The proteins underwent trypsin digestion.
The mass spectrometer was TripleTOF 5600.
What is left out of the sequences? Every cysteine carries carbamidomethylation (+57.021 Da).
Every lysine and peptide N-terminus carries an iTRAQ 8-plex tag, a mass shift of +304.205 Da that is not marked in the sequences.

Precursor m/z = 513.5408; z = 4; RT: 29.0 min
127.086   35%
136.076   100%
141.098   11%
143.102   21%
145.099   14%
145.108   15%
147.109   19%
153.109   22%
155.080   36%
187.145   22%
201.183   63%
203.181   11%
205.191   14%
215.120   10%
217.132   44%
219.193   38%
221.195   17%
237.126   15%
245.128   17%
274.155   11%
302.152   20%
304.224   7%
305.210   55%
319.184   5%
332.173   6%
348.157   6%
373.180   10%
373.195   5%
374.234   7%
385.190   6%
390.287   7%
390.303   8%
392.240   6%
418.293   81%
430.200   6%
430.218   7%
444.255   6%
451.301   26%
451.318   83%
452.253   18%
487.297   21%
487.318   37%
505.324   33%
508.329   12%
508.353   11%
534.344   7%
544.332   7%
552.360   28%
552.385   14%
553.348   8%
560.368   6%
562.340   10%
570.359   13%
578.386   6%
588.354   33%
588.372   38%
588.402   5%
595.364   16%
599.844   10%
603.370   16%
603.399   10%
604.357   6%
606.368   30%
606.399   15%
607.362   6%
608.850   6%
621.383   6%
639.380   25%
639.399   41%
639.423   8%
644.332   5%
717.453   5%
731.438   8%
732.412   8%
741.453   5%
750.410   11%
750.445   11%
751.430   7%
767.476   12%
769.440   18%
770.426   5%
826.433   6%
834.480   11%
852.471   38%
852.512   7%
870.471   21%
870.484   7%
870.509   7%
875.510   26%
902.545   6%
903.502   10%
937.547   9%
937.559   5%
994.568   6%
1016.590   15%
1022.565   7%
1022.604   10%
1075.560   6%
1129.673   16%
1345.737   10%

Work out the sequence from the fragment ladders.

Precursor m/z 513.5408 at 4+ works out to 2050.134 Da neutral mass.

y series, read from the C-terminus, starting from water plus a proton (19.018):
y1 451.318: +432.300 = K(+304.21)
y2 552.360: +101.042 = T
y3 639.399: +87.039 = S
y4 767.476: +128.077 = Q
Subtract the last y ion from the whole peptide (MH+): 1283.67 = an unassigned stretch

b ladder, starting at 1.007 for a proton, read from the N-terminus:
b1 418.293: +417.286 = L/I with the terminal +304.21
b2 505.324: +87.031 = S
b3 606.368: +101.044 = T
b4 769.440: +163.072 = Y
b5 870.484: +101.044 = T

Across the two ladders, b 870.484 to the complement of y 767.476: 414.19 = an unassigned stretch

Reading, N- to C-terminus: LSTYT<414.19>QSTK (unresolved stretches are given as masses). L = Leu or Ile.

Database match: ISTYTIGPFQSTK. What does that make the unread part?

414.19: IGPF, 414.227 by calculation
The peptide's calculated mass is 2050.156 Da.

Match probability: 99%
What each peak is:
- 136.076: imm Y
- 302.152: int. GPF
- 305.210: cleaved tag
- 373.180: int. PFQ
- 390.303: a1
- 418.293: b1
- 430.200: int. GPFQ
- 451.318: y1
- 487.318: b2-18
- 505.324: b2
- 534.344: y2-18
- 552.360: y2
- 578.386: a3
- 588.372: b3-18
- 606.368: b3
- 607.362: b3 iso1
- 621.383: y3-18
- 639.399: y3
- 750.445: y4-17
- 751.430: b4-18
- 767.476: y4
- 769.440: b4
- 852.471: b5-18
- 870.484: b5
- 994.568: y6-17
- 1022.565: b7-18